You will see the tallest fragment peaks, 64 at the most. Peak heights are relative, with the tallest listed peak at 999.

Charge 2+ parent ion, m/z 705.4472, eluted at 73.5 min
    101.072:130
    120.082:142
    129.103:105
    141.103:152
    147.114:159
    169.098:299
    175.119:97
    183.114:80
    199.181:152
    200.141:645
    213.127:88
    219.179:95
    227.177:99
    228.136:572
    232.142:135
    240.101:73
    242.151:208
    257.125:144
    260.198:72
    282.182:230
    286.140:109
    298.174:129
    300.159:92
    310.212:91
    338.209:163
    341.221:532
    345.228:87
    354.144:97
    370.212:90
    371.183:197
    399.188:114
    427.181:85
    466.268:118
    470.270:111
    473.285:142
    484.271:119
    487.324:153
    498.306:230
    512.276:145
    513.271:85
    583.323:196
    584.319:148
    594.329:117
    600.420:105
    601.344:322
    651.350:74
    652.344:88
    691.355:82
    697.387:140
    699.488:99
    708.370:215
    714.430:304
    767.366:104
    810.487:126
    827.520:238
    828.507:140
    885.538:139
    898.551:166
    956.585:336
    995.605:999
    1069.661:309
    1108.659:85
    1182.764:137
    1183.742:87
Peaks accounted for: y1 = 147.114; y2 = 260.198; y4 = 487.324; y5 = 600.420; y6 = 699.488; y7 = 885.538; y8 = 956.585; y9 = 1069.661; y10 = 1182.764; b2 = 228.136; b3 = 341.221; b7 = 810.487; y1-H2O = 129.103; y8-NH3²⁺ = 470.270; a2 = 200.141; int(E(+57.02)VIN) = 513.271
Hits:
* NLLLAE(+57.02)VINIIK	0.75
Observed mass: 1408.880 Da

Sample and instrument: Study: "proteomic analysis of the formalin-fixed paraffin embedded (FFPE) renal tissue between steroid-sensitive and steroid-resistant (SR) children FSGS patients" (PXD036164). The sample was sourced from Homo sapiens. Sample conditions: material: kidney biopsy, formalin-fixed paraffin-embedded; clinical group: focal segmental glomerulosclerosis (children). Digestion of the proteins employed trypsin. Spectra from Q Exactive HF, fragmentation method HCD.